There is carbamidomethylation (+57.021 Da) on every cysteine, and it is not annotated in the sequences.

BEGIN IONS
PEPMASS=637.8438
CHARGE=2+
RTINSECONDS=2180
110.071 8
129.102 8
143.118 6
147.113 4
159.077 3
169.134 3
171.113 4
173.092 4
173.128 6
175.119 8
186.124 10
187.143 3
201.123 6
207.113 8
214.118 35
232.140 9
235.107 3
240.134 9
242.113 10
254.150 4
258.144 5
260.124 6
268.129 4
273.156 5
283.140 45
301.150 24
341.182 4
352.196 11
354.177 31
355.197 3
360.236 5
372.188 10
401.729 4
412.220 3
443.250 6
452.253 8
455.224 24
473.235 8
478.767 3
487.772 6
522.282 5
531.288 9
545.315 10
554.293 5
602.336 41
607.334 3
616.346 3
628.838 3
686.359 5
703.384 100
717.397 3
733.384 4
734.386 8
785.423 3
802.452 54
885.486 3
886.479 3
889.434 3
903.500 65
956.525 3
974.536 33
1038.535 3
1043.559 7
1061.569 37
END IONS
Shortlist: {"[+43.0058]-GLSATVTGGQKGR": "99%"}
Modifications: carbamylation on the N-terminus; Theoretical neutral mass: 1273.6739 Da; Error: -0.6 ppm; Source protein: Myelin proteolipid protein (PLP1, P60201); Protein positions: 112-124; Precursor neutral mass: 1273.673 Da; Order taken from the database: G1-L2, G9-Q10
Fragment annotation: int SA = 159.077, int AT = 173.092, int LS-28 = 173.128, y1 = 175.119, a2 = 186.124, int LS = 201.123, b2 = 214.118, y2 = 232.140, int VTG-18 = 240.134, int SAT-18 = 242.113, int VTG = 258.144, int SAT = 260.124, a3 = 273.156, b3-18 = 283.140, b3 = 301.150, y7(2+) = 352.196, b4-18 = 354.177, y3 = 360.236, b4 = 372.188, y8(2+) = 401.729, y9-18(2+) = 443.250, y9(2+) = 452.253, b5-18 = 455.224, b5 = 473.235, y10-18(2+) = 478.767, y10(2+) = 487.772, b11(2+) = 522.282, y11(2+) = 531.288, y5 = 545.315, b6-18 = 554.293, y6 = 602.336, p-18(2+) = 628.838, y7-17 = 686.359, y7 = 703.384, y8-17 = 785.423, y8 = 802.452, y9-18 = 885.486, y9-17 = 886.479, y9 = 903.500, y10-18 = 956.525, y10 = 974.536, y11 = 1061.569

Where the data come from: The biological material was derived from Homo sapiens. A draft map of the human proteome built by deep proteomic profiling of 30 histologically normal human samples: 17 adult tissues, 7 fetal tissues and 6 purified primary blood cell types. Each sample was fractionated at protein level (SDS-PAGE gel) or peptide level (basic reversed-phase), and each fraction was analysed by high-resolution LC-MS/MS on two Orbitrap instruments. Conditions of this sample: clinical group: histologically normal; time: adult; material: spinal cord; extract: basic reversed-phase peptide fractionation; method: basic reversed-phase fractionation, LTQ Orbitrap Elite; fraction: 03. Digested with trypsin. Fragmentation was carried out by HCD.